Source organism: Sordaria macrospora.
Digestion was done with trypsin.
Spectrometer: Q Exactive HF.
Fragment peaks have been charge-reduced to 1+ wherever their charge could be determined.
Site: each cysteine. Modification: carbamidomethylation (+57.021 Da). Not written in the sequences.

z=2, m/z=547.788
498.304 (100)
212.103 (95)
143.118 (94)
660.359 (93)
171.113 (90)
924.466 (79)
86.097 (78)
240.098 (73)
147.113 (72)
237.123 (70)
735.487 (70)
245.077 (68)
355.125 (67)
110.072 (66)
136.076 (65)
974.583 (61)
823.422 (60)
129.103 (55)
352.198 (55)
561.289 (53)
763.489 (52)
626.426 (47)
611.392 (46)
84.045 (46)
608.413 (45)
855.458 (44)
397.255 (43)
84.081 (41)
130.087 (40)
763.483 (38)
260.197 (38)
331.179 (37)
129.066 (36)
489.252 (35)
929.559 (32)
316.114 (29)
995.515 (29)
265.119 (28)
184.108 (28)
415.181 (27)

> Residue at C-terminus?
Lysine [K].

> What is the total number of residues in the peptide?
A total of 10 residues.

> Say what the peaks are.
a2 at 143.118, y6 at 660.359, b2 at 171.113, y8 at 924.466, y1 at 147.113, imm Y at 136.076, y7 at 823.422, y1-H2O at 129.103, y5 at 561.289, imm E-H2O at 84.045, imm K-NH3 at 84.081, y1-NH3 at 130.087, y9-H2O++ at 489.252, internal DEA at 316.114, y9 at 995.515, internal VDEA at 415.181

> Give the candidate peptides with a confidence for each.
- VATYVDEAVK - near certain